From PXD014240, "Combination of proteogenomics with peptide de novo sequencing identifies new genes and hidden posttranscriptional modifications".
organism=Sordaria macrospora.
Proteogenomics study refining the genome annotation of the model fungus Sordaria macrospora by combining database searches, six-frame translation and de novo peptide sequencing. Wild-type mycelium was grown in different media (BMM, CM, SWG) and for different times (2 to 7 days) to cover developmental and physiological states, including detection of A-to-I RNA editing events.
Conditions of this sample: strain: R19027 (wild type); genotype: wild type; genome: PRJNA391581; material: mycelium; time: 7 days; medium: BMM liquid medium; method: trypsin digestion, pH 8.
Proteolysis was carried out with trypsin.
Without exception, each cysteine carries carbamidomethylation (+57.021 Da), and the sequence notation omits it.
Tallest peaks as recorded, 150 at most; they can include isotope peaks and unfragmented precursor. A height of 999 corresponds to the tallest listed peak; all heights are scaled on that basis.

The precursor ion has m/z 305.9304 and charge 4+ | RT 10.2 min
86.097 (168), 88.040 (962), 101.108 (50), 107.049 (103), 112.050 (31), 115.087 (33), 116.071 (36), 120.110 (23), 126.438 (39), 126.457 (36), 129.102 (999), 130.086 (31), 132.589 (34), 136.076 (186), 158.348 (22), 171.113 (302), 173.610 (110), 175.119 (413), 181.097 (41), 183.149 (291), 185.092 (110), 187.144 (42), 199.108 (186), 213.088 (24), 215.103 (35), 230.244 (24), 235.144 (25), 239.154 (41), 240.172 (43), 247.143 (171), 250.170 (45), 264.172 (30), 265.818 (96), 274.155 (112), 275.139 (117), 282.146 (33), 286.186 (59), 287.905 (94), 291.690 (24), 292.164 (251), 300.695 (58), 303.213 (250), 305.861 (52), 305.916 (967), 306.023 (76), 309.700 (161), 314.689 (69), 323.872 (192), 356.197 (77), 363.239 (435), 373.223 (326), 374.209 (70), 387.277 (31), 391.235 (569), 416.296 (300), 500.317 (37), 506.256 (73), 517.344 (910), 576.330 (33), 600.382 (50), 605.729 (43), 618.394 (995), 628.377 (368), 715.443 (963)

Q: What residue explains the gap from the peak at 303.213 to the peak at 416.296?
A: It works out to 113.083, which fits leucine or isoleucine (L/I) (residue mass 113.084).

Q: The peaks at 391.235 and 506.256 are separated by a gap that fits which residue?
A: Measured gap 115.021 versus residue mass 115.027: a match to aspartate (D).

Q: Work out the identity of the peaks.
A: 86.097 -> immonium L/I; 88.040 -> immonium D; 101.108 -> a1; 136.076 -> immonium Y; 171.113 -> internal PT-CO; 175.119 -> y1; 181.097 -> internal PT-H2O; 185.092 -> internal DP-CO; 199.108 -> internal PT; 213.088 -> internal DP; 215.103 -> internal VD; 239.154 -> y6 3+; 250.170 -> y4-H2O 2+; 264.172 -> a2; 274.155 -> b2-H2O; 275.139 -> b2-NH3; 286.186 -> y2-NH3; 292.164 -> b2; 300.695 -> y5-H2O 2+; 303.213 -> y2; 309.700 -> y5 2+; 363.239 -> a3; 373.223 -> b3-H2O; 374.209 -> b3-NH3; 391.235 -> b3; 416.296 -> y3; 500.317 -> y4-NH3; 506.256 -> b4; 517.344 -> y4; 600.382 -> y5-H2O; 618.394 -> y5; 715.443 -> y6

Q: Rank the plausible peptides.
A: KYVDPTTIKR (confidence 99%)

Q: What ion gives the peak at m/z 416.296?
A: m/z 416.296, ion y3, the last 3 residues (IKR), charge 1+.

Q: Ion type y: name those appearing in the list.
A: y1, y2, y3, y4, y5 and y6.